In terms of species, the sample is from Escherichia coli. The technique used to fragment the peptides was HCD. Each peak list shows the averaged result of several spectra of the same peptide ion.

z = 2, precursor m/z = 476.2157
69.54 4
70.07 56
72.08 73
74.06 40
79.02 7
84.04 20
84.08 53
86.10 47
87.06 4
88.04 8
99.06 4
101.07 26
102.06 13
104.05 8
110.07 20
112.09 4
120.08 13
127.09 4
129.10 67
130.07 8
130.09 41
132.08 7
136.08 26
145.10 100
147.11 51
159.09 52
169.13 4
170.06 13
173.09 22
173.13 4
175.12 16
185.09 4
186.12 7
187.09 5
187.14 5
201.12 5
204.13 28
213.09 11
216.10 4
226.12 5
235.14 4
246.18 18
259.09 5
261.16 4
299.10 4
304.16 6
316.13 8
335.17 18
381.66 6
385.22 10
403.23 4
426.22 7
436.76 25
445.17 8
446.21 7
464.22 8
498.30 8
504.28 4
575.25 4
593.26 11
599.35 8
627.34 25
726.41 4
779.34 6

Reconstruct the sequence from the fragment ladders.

The precursor is at m/z 476.2157, its charge is 2+, and its neutral mass is 950.417 Da.

Start at 19.018 (water plus a proton) and follow the y series from the C-terminus:
y1 147.11: +128.09 = K
y2 204.13: +57.02 = G
y3 335.17: +131.04 = M
y4 464.22: +129.05 = E
y5 593.26: +129.04 = E
y6 779.34: +186.08 = W
Interval from the last y ion to the full peptide (MH+): 172.08 = a gap (could be A + T, in either order)

So far the sequence reads (172.08 Da)WEEMGK, with masses in place of the unread parts.

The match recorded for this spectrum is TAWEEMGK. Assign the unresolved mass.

Gap 172.08 -> TA (172.085)
Total: 950.417 Da calculated, 950.417 Da from the precursor.

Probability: 99%
Labelled peaks: 74.06 a1, 84.04 immonium E-18, 84.08 immonium K-17, 102.06 immonium E, 104.05 immonium M, 129.10 y1-18, 130.09 y1-17, 145.10 a2, 147.11 y1, 159.09 immonium W, 173.09 b2, 186.12 y2-18, 204.13 y2, 335.17 y3, 381.66 y6-17(2+), 445.17 int WEE, 446.21 y4-18, 464.22 y4, 575.25 y5-18, 593.26 y5, 779.34 y6